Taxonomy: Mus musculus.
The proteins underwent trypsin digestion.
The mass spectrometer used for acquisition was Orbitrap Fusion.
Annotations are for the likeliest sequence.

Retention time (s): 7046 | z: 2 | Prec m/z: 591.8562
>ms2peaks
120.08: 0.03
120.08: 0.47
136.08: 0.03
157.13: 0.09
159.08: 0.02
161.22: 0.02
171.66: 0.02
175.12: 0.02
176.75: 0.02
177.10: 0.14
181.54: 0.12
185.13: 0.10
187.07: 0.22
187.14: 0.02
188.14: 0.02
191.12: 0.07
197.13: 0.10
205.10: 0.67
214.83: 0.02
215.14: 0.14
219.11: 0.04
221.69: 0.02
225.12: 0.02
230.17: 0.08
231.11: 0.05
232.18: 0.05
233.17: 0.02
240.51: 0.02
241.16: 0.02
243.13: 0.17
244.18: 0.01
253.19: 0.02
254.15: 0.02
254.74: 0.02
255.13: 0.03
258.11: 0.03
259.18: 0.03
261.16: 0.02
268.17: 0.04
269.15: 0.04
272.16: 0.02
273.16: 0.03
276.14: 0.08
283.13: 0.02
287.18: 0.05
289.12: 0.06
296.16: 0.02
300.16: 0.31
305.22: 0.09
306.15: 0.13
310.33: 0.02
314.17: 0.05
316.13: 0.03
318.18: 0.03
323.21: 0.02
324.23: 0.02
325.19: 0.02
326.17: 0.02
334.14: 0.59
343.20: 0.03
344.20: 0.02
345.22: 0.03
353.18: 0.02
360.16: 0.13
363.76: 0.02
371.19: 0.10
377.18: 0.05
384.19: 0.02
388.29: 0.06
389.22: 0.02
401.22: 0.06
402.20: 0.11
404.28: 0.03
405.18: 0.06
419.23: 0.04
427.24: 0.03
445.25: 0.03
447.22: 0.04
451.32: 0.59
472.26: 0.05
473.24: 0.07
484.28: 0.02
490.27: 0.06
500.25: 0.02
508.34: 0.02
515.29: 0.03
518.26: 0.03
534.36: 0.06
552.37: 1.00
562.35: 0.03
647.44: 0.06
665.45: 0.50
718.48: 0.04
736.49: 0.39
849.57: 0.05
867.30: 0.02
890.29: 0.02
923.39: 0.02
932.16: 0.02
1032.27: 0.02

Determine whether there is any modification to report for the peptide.
Yes, specifically a TMTpro tag on K8.

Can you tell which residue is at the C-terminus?
It is lysine (K).

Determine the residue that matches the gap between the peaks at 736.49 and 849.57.
Subtraction gives 113.08, which matches the residue mass of leucine or isoleucine (L/I) (113.08).

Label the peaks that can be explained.
451.32 → y1 +K(tmtpro)
552.37 → y2 +T
665.45 → y3 +L
736.49 → y4 +A
849.57 → y5 +L
205.10 → b2 +FG
334.14 → b3 +E
447.22 → b4 +L
518.26 → b5 +A
534.36 → y2-H2O
647.44 → y3-H2O
718.48 → y4-H2O
316.13 → b3-H2O
500.25 → b5-H2O
177.10 → a2
306.15 → a3
419.23 → a4
490.27 → a5
157.13 → LA-CO internal
159.08 → GE-CO internal
185.13 → LA internal
187.07 → GE internal
187.14 → LT-CO internal
197.13 → LT-H2O internal
215.14 → LT internal
225.12 → EL-H2O internal
243.13 → EL internal
296.16 → ELA-H2O internal
300.16 → GEL internal
314.17 → ELA internal
371.19 → GELA internal
120.08 → F immonium
305.22 → whole tag

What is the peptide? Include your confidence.
- FGELALTK(tmtpro) (99%)

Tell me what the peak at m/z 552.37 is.
m/z 552.37 represents y2, namely the last 2 residues (TK), charge 1+.

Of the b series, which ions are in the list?
b2, b3, b4 and b5.

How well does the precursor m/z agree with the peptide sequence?
The theoretical m/z is 591.8563, which gives an error of -0.2 ppm.